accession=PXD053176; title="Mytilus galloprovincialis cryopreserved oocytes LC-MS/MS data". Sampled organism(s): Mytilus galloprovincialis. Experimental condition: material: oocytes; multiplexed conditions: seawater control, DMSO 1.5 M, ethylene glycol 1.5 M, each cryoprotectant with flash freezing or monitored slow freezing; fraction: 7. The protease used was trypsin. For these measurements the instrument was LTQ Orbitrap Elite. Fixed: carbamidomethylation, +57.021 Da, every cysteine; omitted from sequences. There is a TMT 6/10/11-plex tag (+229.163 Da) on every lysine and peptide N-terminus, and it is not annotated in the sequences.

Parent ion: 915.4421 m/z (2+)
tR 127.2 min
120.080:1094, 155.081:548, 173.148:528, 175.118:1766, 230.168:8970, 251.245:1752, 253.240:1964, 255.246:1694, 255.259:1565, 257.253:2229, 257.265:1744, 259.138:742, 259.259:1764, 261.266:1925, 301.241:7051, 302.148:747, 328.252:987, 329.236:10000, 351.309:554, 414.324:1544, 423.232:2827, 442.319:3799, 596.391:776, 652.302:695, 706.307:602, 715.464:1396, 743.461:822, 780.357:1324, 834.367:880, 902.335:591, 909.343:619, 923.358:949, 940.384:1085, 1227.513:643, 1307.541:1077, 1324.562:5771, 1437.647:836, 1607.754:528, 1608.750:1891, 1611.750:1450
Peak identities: 120.080 -> imm F | 155.081 -> int PG | 175.118 -> y(1) | 230.168 -> cleaved tag | 259.138 -> y(2)-NH3 | 301.241 -> a(1) | 302.148 -> int PGF | 329.236 -> b(1) | 414.324 -> a(2) | 423.232 -> y(3) | 442.319 -> b(2) | 596.391 -> b(4) | 652.302 -> y(6) | 715.464 -> a(5) | 743.461 -> b(5) | 780.357 -> y(7) | 923.358 -> y(8)-NH3 | 940.384 -> y(8) | 1227.513 -> y(11)-CH4SO | 1324.562 -> y(12)-CH4SO | 1437.647 -> y(13)-CH4SO
Proposed peptides:
1. VIPGFM(ox)CQGGDFTR - 99%
PTMs: oxidation on M6; Elemental formula: C77[13C]4H125N20[15N]O23S2; Protein's organism: Mytilus galloprovincialis; Precursor neutral mass: 1828.870 Da; Order not fixed by the main ion series: P3-G4, G9-D11, F12-T13